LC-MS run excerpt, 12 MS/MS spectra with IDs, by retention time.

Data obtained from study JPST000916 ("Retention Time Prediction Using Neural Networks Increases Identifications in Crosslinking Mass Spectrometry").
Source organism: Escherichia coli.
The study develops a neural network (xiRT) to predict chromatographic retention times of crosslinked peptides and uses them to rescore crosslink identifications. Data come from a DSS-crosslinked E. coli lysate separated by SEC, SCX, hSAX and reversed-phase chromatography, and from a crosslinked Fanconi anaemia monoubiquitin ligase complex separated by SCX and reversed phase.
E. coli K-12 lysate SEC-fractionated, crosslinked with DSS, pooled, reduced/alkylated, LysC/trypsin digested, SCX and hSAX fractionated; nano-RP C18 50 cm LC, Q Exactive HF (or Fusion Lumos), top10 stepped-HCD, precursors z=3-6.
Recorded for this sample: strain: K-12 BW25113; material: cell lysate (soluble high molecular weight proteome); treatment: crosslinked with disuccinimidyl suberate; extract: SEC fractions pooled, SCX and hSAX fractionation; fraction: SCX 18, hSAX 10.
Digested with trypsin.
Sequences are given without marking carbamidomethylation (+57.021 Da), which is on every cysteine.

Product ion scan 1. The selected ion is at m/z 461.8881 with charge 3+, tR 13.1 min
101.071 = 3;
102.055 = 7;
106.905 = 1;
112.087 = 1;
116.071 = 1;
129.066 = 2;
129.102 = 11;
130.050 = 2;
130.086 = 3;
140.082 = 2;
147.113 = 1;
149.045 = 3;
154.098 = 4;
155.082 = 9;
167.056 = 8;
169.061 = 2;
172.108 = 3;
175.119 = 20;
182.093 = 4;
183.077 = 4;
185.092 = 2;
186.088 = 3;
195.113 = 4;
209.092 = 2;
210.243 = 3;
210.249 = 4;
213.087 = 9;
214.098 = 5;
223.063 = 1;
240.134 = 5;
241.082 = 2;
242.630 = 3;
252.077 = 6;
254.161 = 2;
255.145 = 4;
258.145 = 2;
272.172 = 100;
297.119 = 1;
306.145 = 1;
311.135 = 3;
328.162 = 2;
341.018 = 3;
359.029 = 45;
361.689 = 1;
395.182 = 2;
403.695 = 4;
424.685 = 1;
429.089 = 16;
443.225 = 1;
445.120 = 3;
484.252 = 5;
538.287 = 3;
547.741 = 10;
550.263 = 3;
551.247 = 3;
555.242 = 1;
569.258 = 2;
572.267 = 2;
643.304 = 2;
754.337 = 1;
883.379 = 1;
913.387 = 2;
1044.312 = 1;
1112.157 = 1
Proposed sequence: QAEKEGQEPDPR (strong)
PTMs: none
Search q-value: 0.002
Peak annotations: {"a1": 101.071, "immonium E": 102.055, "immonium R-NH3": 112.087, "a2": 172.108, "y1": 175.119, "b2-H2O": 182.093, "b2-NH3": 183.077, "internal PD-CO": 185.092, "internal GQ": 186.088, "internal PD": 213.087, "internal EK-H2O": 240.134, "y4++": 242.630, "y2-H2O": 254.161, "y2-NH3": 255.145, "internal EK": 258.145, "y2": 272.172, "b3-H2O": 311.135, "internal KEGQ": 443.225, "y4": 484.252, "b10-H2O++": 547.741, "b5-NH3": 569.258, "b6": 643.304, "b7-NH3": 754.337, "b8-NH3": 883.379}

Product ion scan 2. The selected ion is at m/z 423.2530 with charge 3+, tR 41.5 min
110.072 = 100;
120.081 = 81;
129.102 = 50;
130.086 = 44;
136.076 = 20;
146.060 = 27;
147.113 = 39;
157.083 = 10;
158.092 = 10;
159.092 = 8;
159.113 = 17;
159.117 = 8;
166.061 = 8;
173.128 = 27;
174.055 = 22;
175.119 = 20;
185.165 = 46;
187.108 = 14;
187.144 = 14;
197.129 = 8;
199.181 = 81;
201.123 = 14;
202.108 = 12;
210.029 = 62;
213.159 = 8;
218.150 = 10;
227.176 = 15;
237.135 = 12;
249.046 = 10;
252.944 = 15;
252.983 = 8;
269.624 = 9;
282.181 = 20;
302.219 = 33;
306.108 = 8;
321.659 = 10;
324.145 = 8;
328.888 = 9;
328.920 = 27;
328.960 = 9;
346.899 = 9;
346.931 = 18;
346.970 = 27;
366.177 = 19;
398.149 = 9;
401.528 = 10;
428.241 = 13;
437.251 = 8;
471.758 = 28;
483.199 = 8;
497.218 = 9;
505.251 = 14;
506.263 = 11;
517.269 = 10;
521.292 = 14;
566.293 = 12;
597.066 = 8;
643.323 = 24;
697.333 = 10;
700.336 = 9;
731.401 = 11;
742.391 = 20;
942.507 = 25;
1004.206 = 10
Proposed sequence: ILVSLVHEMVK (very strong)
PTMs: none
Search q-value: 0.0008
Peak annotations: {"immonium H": 110.072, "y1-H2O": 129.102, "y1-NH3": 130.086, "y1": 147.113, "a2": 199.181, "b2": 227.176, "internal VHE": 366.177, "internal HEM": 398.149, "y7++": 428.241, "internal SLVH": 437.251, "y8++": 471.758, "internal VHEM": 497.218, "y4": 506.263, "y9++": 521.292, "y5": 643.323, "y6": 742.391, "y8": 942.507}

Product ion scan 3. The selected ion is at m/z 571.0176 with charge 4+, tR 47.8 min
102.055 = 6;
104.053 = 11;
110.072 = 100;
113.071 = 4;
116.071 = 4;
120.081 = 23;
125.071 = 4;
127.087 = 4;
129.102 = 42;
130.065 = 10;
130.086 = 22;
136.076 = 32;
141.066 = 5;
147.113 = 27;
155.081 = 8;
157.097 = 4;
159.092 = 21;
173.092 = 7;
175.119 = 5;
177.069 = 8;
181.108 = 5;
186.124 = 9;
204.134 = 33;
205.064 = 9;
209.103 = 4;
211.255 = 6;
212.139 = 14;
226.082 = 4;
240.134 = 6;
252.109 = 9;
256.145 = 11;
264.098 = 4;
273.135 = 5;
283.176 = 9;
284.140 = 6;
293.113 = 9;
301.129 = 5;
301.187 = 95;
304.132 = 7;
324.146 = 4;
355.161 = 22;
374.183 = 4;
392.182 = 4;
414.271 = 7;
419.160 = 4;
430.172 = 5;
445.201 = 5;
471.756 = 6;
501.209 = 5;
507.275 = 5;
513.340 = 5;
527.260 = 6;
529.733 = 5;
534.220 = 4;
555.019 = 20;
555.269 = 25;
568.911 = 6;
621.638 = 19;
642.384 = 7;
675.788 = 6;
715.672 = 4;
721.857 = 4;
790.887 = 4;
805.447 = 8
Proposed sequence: M(+15.99)GVDPWHNWEAHYEVLPGK (very strong)
PTMs: oxidation on M1
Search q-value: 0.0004
Peak annotations: {"immonium E": 102.055, "immonium M": 104.053, "immonium H": 110.072, "internal PG-CO": 127.087, "y1-H2O": 129.102, "y1-NH3": 130.086, "immonium Y": 136.076, "b2-CH4SO": 141.066, "y1": 147.113, "internal PG": 155.081, "internal GV": 157.097, "immonium W": 159.092, "a2": 177.069, "internal AH-CO": 181.108, "y2-H2O": 186.124, "y2": 204.134, "b2": 205.064, "internal AH": 209.103, "b3-CH4SO": 240.134, "internal HN": 252.109, "internal PW-CO": 256.145, "internal NW-CO": 273.135, "y3-H2O": 283.176, "internal PW": 284.140, "internal YE": 293.113, "internal NW": 301.129, "y3": 301.187, "b3": 304.132, "internal WH": 324.146, "b4-CH4SO": 355.161, "internal YEV": 392.182, "y4": 414.271, "b4": 419.160, "internal NWE": 430.172, "y8++": 471.756, "internal NWEA": 501.209, "y9++": 507.275, "y5": 513.340, "y13+++": 527.260, "precursor-CH4SO++++": 555.019, "precursor-CH4SO++++ iso1": 555.269, "y15+++": 621.638, "y6": 642.384, "y12++": 721.857, "y7": 805.447}

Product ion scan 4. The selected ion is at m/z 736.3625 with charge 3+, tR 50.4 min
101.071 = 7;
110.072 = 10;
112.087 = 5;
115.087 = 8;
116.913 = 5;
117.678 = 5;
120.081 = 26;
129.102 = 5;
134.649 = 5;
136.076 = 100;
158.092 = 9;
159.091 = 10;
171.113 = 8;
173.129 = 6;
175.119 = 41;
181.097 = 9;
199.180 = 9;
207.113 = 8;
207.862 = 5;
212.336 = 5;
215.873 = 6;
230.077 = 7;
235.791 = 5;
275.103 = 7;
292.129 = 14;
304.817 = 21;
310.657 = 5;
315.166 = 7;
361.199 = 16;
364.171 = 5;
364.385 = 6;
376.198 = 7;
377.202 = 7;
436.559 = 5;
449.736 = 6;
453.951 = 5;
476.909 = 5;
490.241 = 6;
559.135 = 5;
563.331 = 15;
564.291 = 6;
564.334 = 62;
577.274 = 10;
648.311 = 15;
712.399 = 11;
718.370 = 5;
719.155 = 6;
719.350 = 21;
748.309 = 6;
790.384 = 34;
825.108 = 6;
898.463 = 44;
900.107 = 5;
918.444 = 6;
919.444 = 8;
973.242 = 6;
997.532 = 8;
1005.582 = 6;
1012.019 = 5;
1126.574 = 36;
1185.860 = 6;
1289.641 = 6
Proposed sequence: LLDRVDADVEYQAAASEWR (very strong)
PTMs: none
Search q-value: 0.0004
Peak annotations: {"immonium Q": 101.071, "immonium R-NH3": 112.087, "immonium Y": 136.076, "y1-NH3": 158.092, "immonium W": 159.091, "y1": 175.119, "a2": 199.180, "internal YQ": 292.129, "y2": 361.199, "b8++": 449.736, "y3": 490.241, "y4": 577.274, "y5": 648.311, "b6": 712.399, "y6": 719.350, "y7": 790.384, "b8": 898.463, "y8": 918.444, "b9": 997.532, "b10": 1126.574, "b11": 1289.641}

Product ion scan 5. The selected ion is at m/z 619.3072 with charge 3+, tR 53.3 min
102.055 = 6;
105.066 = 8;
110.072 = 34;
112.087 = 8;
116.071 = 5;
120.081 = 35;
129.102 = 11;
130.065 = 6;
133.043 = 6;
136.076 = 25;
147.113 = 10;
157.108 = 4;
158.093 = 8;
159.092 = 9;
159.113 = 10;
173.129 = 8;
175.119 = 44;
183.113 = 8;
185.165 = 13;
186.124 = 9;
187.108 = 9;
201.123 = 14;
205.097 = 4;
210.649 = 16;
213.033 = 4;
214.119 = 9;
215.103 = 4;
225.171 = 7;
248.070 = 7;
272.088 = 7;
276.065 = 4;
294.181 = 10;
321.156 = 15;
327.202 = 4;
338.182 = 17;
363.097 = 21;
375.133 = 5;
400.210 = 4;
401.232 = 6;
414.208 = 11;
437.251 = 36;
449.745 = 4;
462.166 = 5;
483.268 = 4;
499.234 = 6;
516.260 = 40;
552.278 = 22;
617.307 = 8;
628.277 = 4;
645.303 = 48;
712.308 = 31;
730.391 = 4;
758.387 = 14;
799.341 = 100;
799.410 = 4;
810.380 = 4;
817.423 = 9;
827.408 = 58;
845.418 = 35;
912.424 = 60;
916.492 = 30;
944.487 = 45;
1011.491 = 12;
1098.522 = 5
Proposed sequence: RIMDELSVISCDVYR (very strong)
PTMs: only the fixed ones
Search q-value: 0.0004
Peak annotations: {"immonium E": 102.055, "immonium R-NH3": 112.087, "immonium C(cam)": 133.043, "immonium Y": 136.076, "y1-H2O": 157.108, "y1-NH3": 158.093, "internal SV-CO": 159.113, "internal LS-CO": 173.129, "y1": 175.119, "internal LS-H2O": 183.113, "internal SV": 187.108, "internal LS": 201.123, "internal DV": 215.103, "internal SC": 248.070, "internal CD": 276.065, "y2-NH3": 321.156, "y2": 338.182, "internal SCD": 363.097, "internal CDV": 375.133, "b3": 401.232, "b7-H2O++": 414.208, "y3": 437.251, "internal SCDV": 462.166, "b4-NH3": 499.234, "b4": 516.260, "y4": 552.278, "a5": 617.307, "b5-NH3": 628.277, "b5": 645.303, "y5": 712.308, "a6": 730.391, "b6": 758.387, "y6": 799.341, "a7": 817.423, "b7-H2O": 827.408, "b7": 845.418, "y7": 912.424, "a8": 916.492, "b8": 944.487, "y8": 1011.491, "y9": 1098.522}

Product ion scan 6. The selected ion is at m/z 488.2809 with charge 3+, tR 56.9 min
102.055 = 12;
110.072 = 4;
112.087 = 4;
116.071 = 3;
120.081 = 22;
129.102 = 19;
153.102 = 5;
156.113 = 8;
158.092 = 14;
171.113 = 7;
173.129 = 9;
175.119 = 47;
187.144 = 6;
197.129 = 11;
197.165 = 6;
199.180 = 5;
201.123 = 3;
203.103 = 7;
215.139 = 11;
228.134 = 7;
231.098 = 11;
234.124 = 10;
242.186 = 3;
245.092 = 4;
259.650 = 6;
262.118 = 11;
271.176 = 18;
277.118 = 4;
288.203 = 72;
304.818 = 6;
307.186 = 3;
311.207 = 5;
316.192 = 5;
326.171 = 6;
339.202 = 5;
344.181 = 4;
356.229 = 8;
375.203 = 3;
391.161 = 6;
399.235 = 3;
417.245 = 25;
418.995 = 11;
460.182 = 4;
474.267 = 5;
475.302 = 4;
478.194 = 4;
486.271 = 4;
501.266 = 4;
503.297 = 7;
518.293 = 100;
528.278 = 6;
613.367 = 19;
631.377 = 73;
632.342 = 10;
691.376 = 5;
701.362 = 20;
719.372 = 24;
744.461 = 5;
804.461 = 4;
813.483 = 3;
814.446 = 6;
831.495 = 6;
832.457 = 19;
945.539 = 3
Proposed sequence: KLNFESILTELR (very strong)
PTMs: none
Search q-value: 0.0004
Peak annotations: {"immonium E": 102.055, "immonium R-NH3": 112.087, "immonium F": 120.081, "y1-NH3": 158.092, "internal SI-CO": 173.129, "y1": 175.119, "internal LT-CO": 187.144, "internal LT-H2O": 197.129, "internal SI": 201.123, "internal TE-CO": 203.103, "internal LT": 215.139, "internal LN": 228.134, "internal TE": 231.098, "internal NF-CO": 234.124, "b2": 242.186, "y4++": 259.650, "internal NF": 262.118, "y2-NH3": 271.176, "internal FE": 277.118, "y2": 288.203, "y5-H2O++": 307.186, "y5++": 316.192, "internal LTE-H2O": 326.171, "b3-NH3": 339.202, "internal LTE": 344.181, "b3": 356.229, "internal LNF": 375.203, "internal NFE": 391.161, "y3-H2O": 399.235, "y3": 417.245, "a4": 475.302, "internal NFES": 478.194, "b4-NH3": 486.271, "y4-NH3": 501.266, "b4": 503.297, "y4": 518.293, "y5-H2O": 613.367, "y5": 631.377, "b5": 632.342, "a6": 691.376, "b6-H2O": 701.362, "b6": 719.372, "y6": 744.461, "a7": 804.461, "y7-H2O": 813.483, "b7-H2O": 814.446, "y7": 831.495, "b7": 832.457, "b8": 945.539}

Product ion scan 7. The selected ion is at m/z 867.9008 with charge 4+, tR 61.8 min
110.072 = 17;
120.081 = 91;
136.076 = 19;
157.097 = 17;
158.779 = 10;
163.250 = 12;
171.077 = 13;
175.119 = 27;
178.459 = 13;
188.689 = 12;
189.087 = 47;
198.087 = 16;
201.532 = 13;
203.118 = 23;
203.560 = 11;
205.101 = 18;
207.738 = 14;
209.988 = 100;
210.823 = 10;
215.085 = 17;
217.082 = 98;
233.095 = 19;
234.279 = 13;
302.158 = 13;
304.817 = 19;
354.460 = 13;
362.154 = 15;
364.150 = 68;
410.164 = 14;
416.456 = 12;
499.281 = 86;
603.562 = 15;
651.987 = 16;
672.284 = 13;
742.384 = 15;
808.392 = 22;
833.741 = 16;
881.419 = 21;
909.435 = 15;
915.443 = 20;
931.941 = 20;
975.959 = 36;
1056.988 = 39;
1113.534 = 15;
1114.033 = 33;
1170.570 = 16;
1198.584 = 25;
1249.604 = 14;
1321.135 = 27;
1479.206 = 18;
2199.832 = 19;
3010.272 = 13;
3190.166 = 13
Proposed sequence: SEFMTMTSGTGLLYSTFSHYDDVRPGEVGQR (strong)
PTMs: none
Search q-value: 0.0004
Peak annotations: {"immonium H": 110.072, "immonium F": 120.081, "immonium Y": 136.076, "internal VG": 157.097, "y1": 175.119, "a2": 189.087, "internal MT-CO": 205.101, "internal MT-H2O": 215.085, "b2": 217.082, "internal MT": 233.095, "b3": 364.150, "y9++": 499.281, "y7": 742.384, "y15++": 881.419, "y16++": 931.941, "y18++": 1056.988, "y19++": 1113.534, "y19++ iso1": 1114.033, "y21++": 1198.584, "y24++": 1321.135}

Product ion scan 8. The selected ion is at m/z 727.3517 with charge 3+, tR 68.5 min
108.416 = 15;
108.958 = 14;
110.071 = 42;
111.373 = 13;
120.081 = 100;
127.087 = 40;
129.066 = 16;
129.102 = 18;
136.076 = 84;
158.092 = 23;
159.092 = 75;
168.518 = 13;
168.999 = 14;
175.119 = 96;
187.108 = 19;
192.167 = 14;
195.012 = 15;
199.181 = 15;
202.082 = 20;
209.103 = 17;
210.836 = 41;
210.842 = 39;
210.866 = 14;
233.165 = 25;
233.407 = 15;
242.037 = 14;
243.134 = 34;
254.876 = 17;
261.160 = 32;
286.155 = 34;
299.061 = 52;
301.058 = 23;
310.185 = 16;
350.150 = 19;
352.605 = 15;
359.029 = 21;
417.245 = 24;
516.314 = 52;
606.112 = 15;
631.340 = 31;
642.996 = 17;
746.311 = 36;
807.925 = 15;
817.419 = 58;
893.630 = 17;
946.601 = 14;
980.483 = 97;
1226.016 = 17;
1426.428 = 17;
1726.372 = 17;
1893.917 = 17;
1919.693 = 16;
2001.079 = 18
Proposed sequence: VWSNSGDLQNVYWDVLER (strong)
PTMs: none
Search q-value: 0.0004
Peak annotations: {"immonium Y": 136.076, "y1-NH3": 158.092, "immonium W": 159.092, "y1": 175.119, "b2": 286.155, "y3": 417.245, "y4": 516.314, "y5": 631.340, "b7": 746.311, "y6": 817.419, "y7": 980.483}

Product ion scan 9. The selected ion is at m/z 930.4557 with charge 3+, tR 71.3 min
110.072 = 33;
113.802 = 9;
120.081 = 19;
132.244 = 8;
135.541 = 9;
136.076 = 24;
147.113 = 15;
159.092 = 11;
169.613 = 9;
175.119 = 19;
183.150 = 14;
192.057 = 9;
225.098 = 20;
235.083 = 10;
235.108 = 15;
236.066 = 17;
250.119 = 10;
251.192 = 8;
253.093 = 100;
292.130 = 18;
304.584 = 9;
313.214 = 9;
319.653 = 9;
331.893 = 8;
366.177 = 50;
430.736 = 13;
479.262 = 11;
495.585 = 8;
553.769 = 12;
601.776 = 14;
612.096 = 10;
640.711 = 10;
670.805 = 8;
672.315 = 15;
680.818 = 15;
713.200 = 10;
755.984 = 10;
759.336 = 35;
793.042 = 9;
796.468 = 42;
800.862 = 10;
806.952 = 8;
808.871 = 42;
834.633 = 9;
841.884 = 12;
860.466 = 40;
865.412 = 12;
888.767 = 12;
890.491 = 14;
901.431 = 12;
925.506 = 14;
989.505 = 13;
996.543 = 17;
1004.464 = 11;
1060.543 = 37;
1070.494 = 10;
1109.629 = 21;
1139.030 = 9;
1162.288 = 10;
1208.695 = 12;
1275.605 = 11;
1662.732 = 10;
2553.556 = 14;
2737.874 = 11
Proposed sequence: DHLLDELDHNWEVLAEPIQTVM(+15.99)R (strong)
PTMs: oxidation on M22
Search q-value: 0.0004
Peak annotations: {"immonium H": 110.072, "immonium W": 159.092, "y1": 175.119, "a2": 225.098, "b2-H2O": 235.083, "b2": 253.093, "b3": 366.177, "y7++": 430.736, "b4": 479.262, "b10++": 601.776, "b12++": 759.336, "y7-CH4SO": 796.468, "b13++": 808.871, "y7": 860.466, "b14++": 865.412, "y8-CH4SO": 925.506, "y8": 989.505, "y9-CH4SO": 996.543, "y9": 1060.543, "b9-H2O": 1070.494, "y10-CH4SO": 1109.629, "y11-CH4SO": 1208.695}

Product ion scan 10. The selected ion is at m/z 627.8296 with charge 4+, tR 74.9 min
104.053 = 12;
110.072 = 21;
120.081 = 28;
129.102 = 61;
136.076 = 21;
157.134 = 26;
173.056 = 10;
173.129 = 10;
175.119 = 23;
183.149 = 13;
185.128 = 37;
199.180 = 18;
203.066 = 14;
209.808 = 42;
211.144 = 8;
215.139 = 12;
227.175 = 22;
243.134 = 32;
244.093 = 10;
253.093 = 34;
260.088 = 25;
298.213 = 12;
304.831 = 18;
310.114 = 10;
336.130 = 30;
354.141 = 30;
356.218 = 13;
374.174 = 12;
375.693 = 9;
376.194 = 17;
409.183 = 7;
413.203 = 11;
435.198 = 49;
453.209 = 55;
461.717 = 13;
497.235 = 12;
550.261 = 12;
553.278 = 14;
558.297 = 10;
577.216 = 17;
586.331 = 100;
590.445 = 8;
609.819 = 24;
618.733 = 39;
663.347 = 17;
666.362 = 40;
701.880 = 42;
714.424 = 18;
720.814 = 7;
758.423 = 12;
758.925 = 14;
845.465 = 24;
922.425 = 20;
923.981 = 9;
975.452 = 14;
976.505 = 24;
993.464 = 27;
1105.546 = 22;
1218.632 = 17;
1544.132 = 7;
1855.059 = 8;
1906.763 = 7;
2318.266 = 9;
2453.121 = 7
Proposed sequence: DHTVPLSDGALAILEMMKPLSGGR (very strong)
PTMs: none
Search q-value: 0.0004
Peak annotations: {"immonium M": 104.053, "immonium H": 110.072, "internal AL-CO": 157.134, "internal DG": 173.056, "y1": 175.119, "internal PL-CO": 183.149, "internal AL": 185.128, "internal IL-CO": 199.180, "internal SD": 203.066, "internal PL": 211.144, "internal LE-CO": 215.139, "internal IL": 227.175, "internal LE": 243.134, "internal DGA": 244.093, "b2": 253.093, "internal SDG": 260.088, "internal LAI": 298.213, "b3-H2O": 336.130, "b3": 354.141, "internal ILE": 356.218, "internal LEM": 374.174, "b7++": 375.693, "y4": 376.194, "internal PLSD": 413.203, "b4-H2O": 435.198, "b4": 453.209, "b9++": 461.717, "b10++": 497.235, "b5": 550.261, "y10++": 553.278, "y6": 586.331, "y11++": 609.819, "b6": 663.347, "y12++": 666.362, "y13++": 701.880, "y7": 714.424, "y14++": 758.423, "y14++ iso1": 758.925, "y8": 845.465, "b9": 922.425, "b10-H2O": 975.452, "y9": 976.505, "b10": 993.464, "y10": 1105.546, "y11": 1218.632}

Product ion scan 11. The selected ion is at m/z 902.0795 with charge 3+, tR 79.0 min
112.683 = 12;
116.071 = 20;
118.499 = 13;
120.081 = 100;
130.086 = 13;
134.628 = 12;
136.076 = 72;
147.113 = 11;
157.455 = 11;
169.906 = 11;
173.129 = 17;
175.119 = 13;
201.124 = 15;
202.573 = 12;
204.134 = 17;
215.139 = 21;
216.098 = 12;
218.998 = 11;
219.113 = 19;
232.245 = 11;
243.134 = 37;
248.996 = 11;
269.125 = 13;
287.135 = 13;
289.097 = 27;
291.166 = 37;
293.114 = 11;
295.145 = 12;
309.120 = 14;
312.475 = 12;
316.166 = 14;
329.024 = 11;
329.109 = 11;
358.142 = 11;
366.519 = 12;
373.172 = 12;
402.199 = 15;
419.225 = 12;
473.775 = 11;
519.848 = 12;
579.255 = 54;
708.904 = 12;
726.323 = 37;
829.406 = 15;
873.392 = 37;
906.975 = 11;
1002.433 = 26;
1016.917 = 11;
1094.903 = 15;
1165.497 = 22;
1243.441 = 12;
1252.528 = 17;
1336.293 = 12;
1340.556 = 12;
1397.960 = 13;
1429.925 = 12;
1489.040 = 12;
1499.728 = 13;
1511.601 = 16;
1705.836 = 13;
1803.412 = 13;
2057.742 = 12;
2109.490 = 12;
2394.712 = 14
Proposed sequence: LENTAFAVFSLGDSSYEFFCQSGK (very strong)
PTMs: only the fixed ones
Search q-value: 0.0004
Peak annotations: {"immonium F": 120.081, "y1-NH3": 130.086, "immonium Y": 136.076, "y1": 147.113, "internal SL-CO": 173.129, "internal SL": 201.124, "y2": 204.134, "a2": 215.139, "internal NT": 216.098, "internal AF": 219.113, "b2": 243.134, "internal NTA-H2O": 269.125, "internal NTA": 287.135, "internal CQ": 289.097, "y3": 291.166, "internal YE": 293.114, "internal FF": 295.145, "internal SLGD": 373.172, "y4-NH3": 402.199, "y4": 419.225, "y5": 579.255, "y6": 726.323, "b8-NH3": 829.406, "y7": 873.392, "y8": 1002.433, "y9": 1165.497, "y10": 1252.528, "y13": 1511.601}

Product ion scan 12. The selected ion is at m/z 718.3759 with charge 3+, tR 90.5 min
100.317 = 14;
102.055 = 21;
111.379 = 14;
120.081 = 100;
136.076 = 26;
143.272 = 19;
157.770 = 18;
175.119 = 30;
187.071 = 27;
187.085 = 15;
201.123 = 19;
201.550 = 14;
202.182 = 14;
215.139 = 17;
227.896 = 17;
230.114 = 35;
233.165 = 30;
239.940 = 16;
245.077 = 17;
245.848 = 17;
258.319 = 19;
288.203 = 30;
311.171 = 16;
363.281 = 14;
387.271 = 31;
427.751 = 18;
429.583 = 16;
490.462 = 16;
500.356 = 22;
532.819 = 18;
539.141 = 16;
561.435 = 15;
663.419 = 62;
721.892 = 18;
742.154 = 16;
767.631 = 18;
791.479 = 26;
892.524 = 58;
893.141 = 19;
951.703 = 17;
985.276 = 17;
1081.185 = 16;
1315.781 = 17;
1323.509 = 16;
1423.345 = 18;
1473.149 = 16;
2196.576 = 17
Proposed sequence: ADEGGITDIEFITQYLVLR (strong)
PTMs: none
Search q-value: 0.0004
Peak annotations: {"immonium E": 102.055, "immonium F": 120.081, "immonium Y": 136.076, "y1": 175.119, "b2": 187.071, "y2": 288.203, "y3": 387.271, "y4": 500.356, "y5": 663.419, "y6": 791.479, "y7": 892.524}